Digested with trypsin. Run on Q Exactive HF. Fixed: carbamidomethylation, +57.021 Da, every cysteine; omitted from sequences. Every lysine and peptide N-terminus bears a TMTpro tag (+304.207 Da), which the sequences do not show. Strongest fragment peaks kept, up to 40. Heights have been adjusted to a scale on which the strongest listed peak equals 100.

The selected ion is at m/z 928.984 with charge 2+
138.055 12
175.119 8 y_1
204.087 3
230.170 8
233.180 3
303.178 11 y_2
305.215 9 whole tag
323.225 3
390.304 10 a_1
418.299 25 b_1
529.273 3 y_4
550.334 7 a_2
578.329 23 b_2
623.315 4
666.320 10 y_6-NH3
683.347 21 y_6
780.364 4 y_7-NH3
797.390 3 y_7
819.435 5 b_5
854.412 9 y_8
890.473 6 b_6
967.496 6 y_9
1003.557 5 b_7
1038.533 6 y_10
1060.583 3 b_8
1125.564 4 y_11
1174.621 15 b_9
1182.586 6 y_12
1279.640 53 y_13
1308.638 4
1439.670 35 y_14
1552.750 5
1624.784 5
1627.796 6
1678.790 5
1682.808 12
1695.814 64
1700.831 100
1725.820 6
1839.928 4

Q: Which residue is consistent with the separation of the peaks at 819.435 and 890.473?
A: The gap comes to 71.038. The residue that fits is alanine (A), residue mass 71.037.

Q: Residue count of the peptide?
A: A total of 15 residues.

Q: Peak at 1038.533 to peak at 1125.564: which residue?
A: The gap equals 87.031 and corresponds to serine (S), which has a residue mass of 87.032.

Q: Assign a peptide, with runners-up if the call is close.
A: LCPGSALGNPGPEQR [near certain]

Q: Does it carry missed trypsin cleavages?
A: Zero.

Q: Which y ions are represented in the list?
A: y1, y2, y4, y6, y7, y8, y9, y10, y11, y12, y13 and y14.

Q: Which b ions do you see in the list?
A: b1, b2, b5, b6, b7, b8 and b9.